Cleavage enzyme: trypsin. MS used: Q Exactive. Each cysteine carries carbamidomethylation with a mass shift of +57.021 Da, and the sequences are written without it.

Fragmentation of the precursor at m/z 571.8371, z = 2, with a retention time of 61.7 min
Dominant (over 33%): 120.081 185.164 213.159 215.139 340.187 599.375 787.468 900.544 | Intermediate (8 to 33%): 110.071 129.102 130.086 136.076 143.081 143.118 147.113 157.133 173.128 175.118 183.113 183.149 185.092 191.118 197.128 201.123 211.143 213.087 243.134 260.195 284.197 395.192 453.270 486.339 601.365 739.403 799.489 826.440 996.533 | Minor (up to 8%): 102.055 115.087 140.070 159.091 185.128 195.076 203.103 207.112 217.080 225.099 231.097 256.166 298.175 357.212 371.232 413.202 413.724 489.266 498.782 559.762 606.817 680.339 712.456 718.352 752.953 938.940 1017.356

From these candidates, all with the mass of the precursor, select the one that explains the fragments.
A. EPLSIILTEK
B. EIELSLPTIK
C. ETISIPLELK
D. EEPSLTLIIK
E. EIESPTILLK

Choice C (ETISIPLELK).

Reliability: 99%
Annotation:
ion	m/z
a1	102.055
y1-H2O	129.102
y1-NH3	130.086
y1	147.113
a2	203.103
b2-H2O	213.087
b2	231.097
y2	260.195
int. SIP	298.175
int. PLE	340.187
y3-H2O	371.232
b4-H2O	413.202
int. IPLE	453.270
y5	599.375
y6	712.456
y7	799.489